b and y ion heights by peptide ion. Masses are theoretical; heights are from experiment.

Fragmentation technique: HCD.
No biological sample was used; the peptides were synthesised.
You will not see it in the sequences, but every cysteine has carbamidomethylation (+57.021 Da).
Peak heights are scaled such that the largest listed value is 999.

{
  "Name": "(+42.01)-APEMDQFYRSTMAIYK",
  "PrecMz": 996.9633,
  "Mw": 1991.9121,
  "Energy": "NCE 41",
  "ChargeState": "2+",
  "ms2": [[147.113,999,"y1"],[211.108,180,"b2"],[310.176,999,"y2"],[340.150,180,"b3"],[423.260,110,"y3"],[471.191,50,"b4"],[494.297,90,"y4"],[586.218,20,"b5"],[590.758,20,"b9(2+)"],[625.338,20,"y5"],[684.798,40,"b11(2+)"],[714.276,30,"b6"],[813.417,30,"y7"],[861.345,80,"b7"],[940.440,40,"y15(2+)"],[1132.582,70,"y9"],[1180.509,50,"b9"],[1267.541,20,"b10"],[1279.650,100,"y10"],[1368.589,60,"b11"],[1407.709,70,"y11"],[1499.629,70,"b12"],[1522.736,60,"y12"],[1570.667,130,"b13"],[1653.776,40,"y13"]]
}

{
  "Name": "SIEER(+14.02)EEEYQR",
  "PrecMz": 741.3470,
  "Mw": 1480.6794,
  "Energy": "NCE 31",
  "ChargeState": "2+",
  "ms2": [[175.119,350,"y1"],[201.123,80,"b2"],[466.241,250,"y3"],[512.246,440,"y7(2+)"],[576.768,999,"y8(2+)"],[595.283,220,"y4"],[724.326,250,"y5"],[853.369,160,"y6"],[887.411,160,"b7"],[1016.453,370,"b8"],[1179.516,190,"b9"],[1307.575,180,"b10"]]
}

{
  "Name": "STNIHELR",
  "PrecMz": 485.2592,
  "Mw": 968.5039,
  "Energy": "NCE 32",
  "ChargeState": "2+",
  "ms2": [[175.119,140,"y1"],[189.087,170,"b2"],[277.656,210,"y4(2+)"],[288.203,290,"y2"],[303.130,160,"b3"],[334.198,100,"y5(2+)"],[391.219,190,"y6(2+)"],[416.214,20,"b4"],[417.246,260,"y3"],[441.743,120,"y7(2+)"],[553.273,40,"b5"],[554.305,999,"y4"],[667.389,330,"y5"],[682.315,40,"b6"],[781.432,529,"y6"]]
}

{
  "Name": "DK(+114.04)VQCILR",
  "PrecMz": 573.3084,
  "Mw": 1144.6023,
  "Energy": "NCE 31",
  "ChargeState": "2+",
  "ms2": [[175.119,160,"y1"],[288.203,120,"y2"],[358.172,160,"b2"],[401.287,60,"y3"],[457.241,170,"b3"],[515.795,80,"y7(2+)"],[561.318,290,"y4"],[689.376,759,"y5"],[788.445,999,"y6"],[858.414,20,"b6"],[971.498,20,"b7"]]
}

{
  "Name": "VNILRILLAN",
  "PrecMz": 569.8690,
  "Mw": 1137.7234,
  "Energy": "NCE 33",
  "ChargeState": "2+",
  "ms2": [[133.061,999,"y1"],[204.098,599,"y2"],[214.119,619,"b2"],[298.698,30,"b5(2+)"],[317.182,110,"y3"],[327.203,110,"b3"],[355.240,90,"b6(2+)"],[411.782,70,"b7(2+)"],[596.388,190,"b5"],[699.451,170,"y6"],[709.472,230,"b6"],[812.535,370,"y7"],[822.556,649,"b7"],[925.619,380,"y8"],[935.640,789,"b8"],[1006.677,599,"b9"],[1039.662,180,"y9"]]
}

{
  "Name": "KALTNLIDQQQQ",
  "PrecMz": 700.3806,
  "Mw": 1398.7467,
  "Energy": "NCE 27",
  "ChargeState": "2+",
  "ms2": [[147.076,999,"y1"],[200.139,70,"b2"],[275.135,460,"y2"],[313.223,200,"b3"],[403.194,150,"y3"],[414.271,150,"b4"],[435.258,40,"b8(2+)"],[499.287,110,"b9(2+)"],[528.314,90,"b5"],[531.252,50,"y4"],[563.317,180,"b10(2+)"],[627.346,240,"b11(2+)"],[641.398,400,"b6"],[646.279,170,"y5"],[754.482,869,"b7"],[759.363,100,"y6"],[869.509,420,"b8"],[997.568,330,"b9"],[1125.626,549,"b10"],[1253.685,260,"b11"]]
}

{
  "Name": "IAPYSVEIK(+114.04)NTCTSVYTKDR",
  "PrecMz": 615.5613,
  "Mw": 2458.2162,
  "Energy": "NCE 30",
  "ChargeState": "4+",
  "ms2": [[175.119,220,"y1"],[185.128,729,"b2"],[260.148,50,"y4(2+)"],[290.146,100,"y2"],[341.680,150,"y5(2+)"],[418.241,70,"y3"],[434.730,60,"y7(2+)"],[485.254,120,"y8(2+)"],[519.289,330,"y4"],[529.591,110,"y12(3+)"],[565.269,879,"y9(2+)"],[567.286,170,"y13(3+)"],[610.300,80,"y14(3+)"],[643.323,110,"y15(3+)"],[672.334,310,"y16(3+)"],[672.814,999,"y11(2+)"],[682.352,659,"y5"],[726.688,230,"y17(3+)"],[759.039,919,"y18(3+)"],[760.388,80,"b7"],[781.420,190,"y6"],[782.718,130,"y19(3+)"],[793.883,539,"y12(2+)"],[850.425,360,"y13(2+)"],[868.452,330,"y7"],[914.947,500,"y14(2+)"],[964.481,180,"y15(2+)"],[969.500,320,"y8"],[1007.997,639,"y16(2+)"],[1089.528,240,"y17(2+)"],[1129.531,150,"y9"],[1344.621,80,"y11"]]
}

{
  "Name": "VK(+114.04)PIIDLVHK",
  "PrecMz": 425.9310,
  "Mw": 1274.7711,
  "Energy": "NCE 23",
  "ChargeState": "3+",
  "ms2": [[147.113,50,"y1"],[248.666,140,"y4(2+)"],[276.679,20,"b4(2+)"],[284.172,140,"y2"],[306.179,160,"y5(2+)"],[333.221,30,"b5(2+)"],[342.214,200,"b2"],[362.721,160,"y6(2+)"],[383.240,220,"y3"],[390.734,50,"b6(2+)"],[467.790,629,"y8(2+)"],[496.324,240,"y4"],[552.350,999,"b4"],[565.340,40,"b9(2+)"],[588.859,110,"y9(2+)"],[611.351,949,"y5"],[665.434,80,"b5"],[724.435,200,"y6"],[780.461,130,"b6"],[837.519,20,"y7"],[893.545,20,"b7"],[934.572,30,"y8"],[992.614,10,"b8"]]
}

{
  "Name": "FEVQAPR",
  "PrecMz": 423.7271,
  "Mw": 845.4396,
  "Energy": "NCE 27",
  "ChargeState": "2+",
  "ms2": [[175.119,30,"y1"],[236.137,20,"y4(2+)"],[272.172,100,"y2"],[277.118,619,"b2"],[285.672,70,"y5(2+)"],[343.209,260,"y3"],[376.187,40,"b3"],[471.267,500,"y4"],[570.336,999,"y5"],[699.378,230,"y6"]]
}

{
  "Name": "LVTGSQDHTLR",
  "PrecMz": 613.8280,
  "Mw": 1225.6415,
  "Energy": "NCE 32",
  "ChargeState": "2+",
  "ms2": [[175.119,80,"y1"],[213.160,330,"b2"],[288.203,40,"y2"],[314.207,40,"b3"],[371.229,20,"b4"],[385.201,20,"y6(2+)"],[389.251,90,"y3"],[419.706,40,"b8(2+)"],[428.717,100,"y7(2+)"],[457.228,170,"y8(2+)"],[507.752,819,"y9(2+)"],[526.310,230,"y4"],[557.286,150,"y10(2+)"],[641.337,120,"y5"],[769.395,90,"y6"],[838.405,20,"b8"],[856.427,110,"y7"],[913.449,350,"y8"],[939.453,10,"b9"],[1014.496,999,"y9"],[1113.565,40,"y10"]]
}

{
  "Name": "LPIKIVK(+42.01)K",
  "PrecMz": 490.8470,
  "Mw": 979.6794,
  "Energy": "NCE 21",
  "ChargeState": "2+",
  "ms2": [[147.113,90,"y1"],[211.144,120,"b2"],[317.218,50,"y2"],[324.228,90,"b3"],[385.779,80,"y6(2+)"],[416.287,70,"y3"],[417.794,50,"b7(2+)"],[434.305,999,"y7(2+)"],[452.323,50,"b4"],[529.371,130,"y4"],[565.407,20,"b5"],[657.466,160,"y5"],[664.476,50,"b6"],[770.550,200,"y6"],[834.581,110,"b7"],[867.603,90,"y7"]]
}

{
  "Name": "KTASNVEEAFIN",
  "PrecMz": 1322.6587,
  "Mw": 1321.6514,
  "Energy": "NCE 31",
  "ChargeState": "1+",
  "ms2": [[301.187,30,"b3"],[388.219,40,"b4"],[502.262,100,"b5"],[601.330,410,"b6"],[730.373,400,"b7"],[859.416,490,"b8"],[930.453,739,"b9"],[1077.521,999,"b10"],[1190.605,809,"b11"]]
}